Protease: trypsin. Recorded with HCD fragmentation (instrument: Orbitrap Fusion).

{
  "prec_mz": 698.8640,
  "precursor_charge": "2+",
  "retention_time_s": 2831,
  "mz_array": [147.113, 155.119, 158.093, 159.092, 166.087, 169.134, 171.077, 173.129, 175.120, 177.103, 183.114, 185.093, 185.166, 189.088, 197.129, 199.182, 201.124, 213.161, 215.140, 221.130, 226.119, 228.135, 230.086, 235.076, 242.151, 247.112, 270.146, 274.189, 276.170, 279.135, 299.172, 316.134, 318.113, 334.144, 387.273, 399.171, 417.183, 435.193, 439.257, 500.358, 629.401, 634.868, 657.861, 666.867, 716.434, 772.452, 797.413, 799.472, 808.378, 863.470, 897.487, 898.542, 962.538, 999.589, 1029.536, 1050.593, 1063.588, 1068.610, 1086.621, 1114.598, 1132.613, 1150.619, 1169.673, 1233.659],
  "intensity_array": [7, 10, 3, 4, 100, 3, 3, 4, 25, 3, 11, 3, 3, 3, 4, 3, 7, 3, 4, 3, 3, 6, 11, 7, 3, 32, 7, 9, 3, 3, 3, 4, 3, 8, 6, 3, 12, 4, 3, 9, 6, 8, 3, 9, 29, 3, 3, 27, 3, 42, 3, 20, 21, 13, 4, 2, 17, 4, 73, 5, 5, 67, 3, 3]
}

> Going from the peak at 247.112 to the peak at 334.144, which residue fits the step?
A gap of 87.032 fits serine (S), residue mass 87.032.

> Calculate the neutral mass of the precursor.
The neutral mass is 1395.713 Da, from (m/z − 1.00728) × 2.

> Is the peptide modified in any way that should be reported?
Yes, specifically oxidation on M2 and oxidation on M6.

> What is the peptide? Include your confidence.
VM[Oxidation]STVM[Oxidation]SELIVR
Estimated confidence: 99%

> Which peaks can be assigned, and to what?
y(10)-CH4SO: 1086.621
y(10): 1150.619
y(7): 863.470
b(2): 247.112
y(6): 716.434
y(7)-CH4SO: 799.472
y(1): 175.120
y(8): 962.538
y(8)-CH4SO: 898.542
y(9): 1063.588
y(9)-CH4SO: 999.589
b(4)-H2O: 417.183
b(2)-CH4SO: 183.114
y(2): 274.189
p-CH4SO++: 666.867
y(4): 500.358
b(3): 334.144
b(3)-CH4SO: 270.146
M[Oxidation]S internal: 235.076
TV internal: 201.124
y(3): 387.273
y(5): 629.401
y(10)-H2O: 1132.613
b(4): 435.193
b(3)-H2O: 316.134
TV-CO internal: 173.129
ST-H2O internal: 171.077
y(1)-NH3: 158.093
ST internal: 189.088
IV internal: 213.161
y(11)-CH4SO: 1233.659
IV-CO internal: 185.166

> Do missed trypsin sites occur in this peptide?
Missed cleavages: none.

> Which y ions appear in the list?
y1, y2, y3, y4, y5, y6, y7, y8, y9 and y10.